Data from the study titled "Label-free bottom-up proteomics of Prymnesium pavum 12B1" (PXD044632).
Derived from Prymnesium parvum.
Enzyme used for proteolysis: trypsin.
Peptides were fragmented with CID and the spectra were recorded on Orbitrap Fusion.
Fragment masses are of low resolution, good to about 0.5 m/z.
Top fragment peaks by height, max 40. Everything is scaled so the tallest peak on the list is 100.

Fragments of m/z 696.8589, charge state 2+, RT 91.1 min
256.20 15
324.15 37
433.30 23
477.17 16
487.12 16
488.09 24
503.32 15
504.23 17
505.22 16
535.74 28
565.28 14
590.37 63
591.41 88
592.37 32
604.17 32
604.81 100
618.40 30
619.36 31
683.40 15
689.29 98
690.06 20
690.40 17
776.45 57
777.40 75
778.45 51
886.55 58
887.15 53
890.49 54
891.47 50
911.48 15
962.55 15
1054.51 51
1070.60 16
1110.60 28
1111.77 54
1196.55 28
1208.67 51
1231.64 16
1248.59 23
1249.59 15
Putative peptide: WPGYLSVSENIK (firm)
Precursor error: -3.8 ppm; Cleavages seen: 6 of 11; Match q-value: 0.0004; Species: Prymnesium parvum
Matched peaks: 503.32: y4 | 590.37: y5 | 689.29: y6 | 776.45: y7 | 604.17: y11^2 | 504.23: b4 | 890.49: b8 | 256.20: a2